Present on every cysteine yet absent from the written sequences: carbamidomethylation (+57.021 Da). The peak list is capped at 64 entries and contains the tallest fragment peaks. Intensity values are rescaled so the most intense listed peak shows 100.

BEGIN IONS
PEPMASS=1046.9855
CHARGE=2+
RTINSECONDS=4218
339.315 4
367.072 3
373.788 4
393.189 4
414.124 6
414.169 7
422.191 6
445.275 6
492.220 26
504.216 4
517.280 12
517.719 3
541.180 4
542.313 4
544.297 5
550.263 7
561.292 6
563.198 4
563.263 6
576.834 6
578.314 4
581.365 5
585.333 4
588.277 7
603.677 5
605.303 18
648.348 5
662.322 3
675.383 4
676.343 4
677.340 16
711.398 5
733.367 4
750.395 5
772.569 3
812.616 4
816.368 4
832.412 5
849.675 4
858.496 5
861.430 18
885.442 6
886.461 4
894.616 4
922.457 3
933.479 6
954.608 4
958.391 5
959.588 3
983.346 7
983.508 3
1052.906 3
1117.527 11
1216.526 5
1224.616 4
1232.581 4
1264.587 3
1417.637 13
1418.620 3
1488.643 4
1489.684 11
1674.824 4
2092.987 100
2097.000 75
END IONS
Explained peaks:
mz,ion
832.412,y7
1117.527,y10
1232.581,y11
1417.637,y13
492.220,b4
605.303,b5
676.343,b6
733.367,b7
861.430,b8
550.263,y10-H2O++
393.189,a3
648.348,a6
2092.987,prec
445.275,int FLAI
Match: CFLAIAGQDGEVDAEELQK
Confidence in the match: fairly confident, 90%
Elemental formula: C89H141N23O33S
Cleavages seen: 7 of 18
Taxon: Bos taurus
Measured neutral mass: 2091.956 Da
Order not shown by the fragments: C1-A4, G10-V12, D13-K19

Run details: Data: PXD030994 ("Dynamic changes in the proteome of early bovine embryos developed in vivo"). Sample species: Bos taurus. The sample: strain: Holstein (donor dams); material: pooled embryos; setting: developed in vivo; time: blastocyst. The digest was prepared with trypsin. Mass spectrometer: timsTOF Pro.